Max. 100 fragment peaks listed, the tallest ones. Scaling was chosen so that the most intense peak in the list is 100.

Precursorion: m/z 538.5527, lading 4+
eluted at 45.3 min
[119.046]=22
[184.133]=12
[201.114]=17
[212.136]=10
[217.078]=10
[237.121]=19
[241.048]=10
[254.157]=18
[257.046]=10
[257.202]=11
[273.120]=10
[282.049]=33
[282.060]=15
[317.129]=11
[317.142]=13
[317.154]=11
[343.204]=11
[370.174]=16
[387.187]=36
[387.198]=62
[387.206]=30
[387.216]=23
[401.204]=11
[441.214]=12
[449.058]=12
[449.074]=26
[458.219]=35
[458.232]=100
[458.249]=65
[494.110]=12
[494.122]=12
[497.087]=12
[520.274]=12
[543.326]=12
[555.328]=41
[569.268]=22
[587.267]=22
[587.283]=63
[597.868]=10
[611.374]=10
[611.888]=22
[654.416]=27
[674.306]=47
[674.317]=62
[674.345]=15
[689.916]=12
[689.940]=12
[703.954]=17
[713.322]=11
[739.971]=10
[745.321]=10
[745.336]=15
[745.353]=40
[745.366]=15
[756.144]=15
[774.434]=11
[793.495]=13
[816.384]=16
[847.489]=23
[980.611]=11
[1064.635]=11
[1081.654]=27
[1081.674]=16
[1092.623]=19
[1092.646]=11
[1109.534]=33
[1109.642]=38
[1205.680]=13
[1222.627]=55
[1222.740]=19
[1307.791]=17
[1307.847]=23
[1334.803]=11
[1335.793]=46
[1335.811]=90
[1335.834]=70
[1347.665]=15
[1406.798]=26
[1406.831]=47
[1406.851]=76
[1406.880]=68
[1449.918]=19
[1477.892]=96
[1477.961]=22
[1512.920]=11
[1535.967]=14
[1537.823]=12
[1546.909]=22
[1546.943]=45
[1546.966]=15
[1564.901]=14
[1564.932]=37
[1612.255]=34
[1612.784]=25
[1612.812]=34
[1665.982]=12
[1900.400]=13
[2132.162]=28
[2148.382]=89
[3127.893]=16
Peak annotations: 387.198 y3, 458.232 y4, 587.283 y5, 674.306 y6, 745.353 y7, 816.384 y8, 654.416 b6, 980.611 b9, 1109.642 b10, 555.328 b10^2, 1222.740 b11, 611.888 b11^2, 1335.811 b12, 1406.851 b13, 703.954 b13^2, 1477.892 b14, 1564.932 b15, 847.489 b16^2, 273.120 y2-NH3, 370.174 y3-NH3, 441.214 y4-NH3, 569.268 y5-H2O, 793.495 b7-NH3, 1092.623 b10-NH3, 1205.680 b11-NH3, 1546.909 b15-H2O, 774.434 b15-NH3^2, 1081.654 a10, 1449.918 a14, 343.204 int. LAAS
Possible identities:
  [+42.0106]-SAALLRRGLELLAASEAPRD | high
Mods: acetylation on the N-terminus
Elemental formula: C92H159N29O30
Monoisotopic mass: 2150.1808 Da
Backbone bonds with an ion: 10 of 19
Source protein: Active regulator of SIRT1 (RPS19BP1, Q86WX3)
Position in protein: 2-21
Measured neutral mass: 2150.182 Da
Order taken from the database: S1-R6, R7-L9, P18-D20

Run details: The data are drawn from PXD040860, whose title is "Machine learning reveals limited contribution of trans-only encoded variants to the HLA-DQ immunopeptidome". The biological material was derived from Homo sapiens. Conditions of this sample: run type: fraction series; strain: IHW09013; material: HLA-homozygous B lymphoblastoid cells; medium: RPMI with 15% fetal bovine serum and sodium pyruvate; extract: HLA-DQ-bound peptides (SPVL3 antibody affinity eluate); fraction: RP-HPLC fraction 29. The spectra come from peptides that were not subjected to protease digestion. The instrument used was TripleTOF 5600.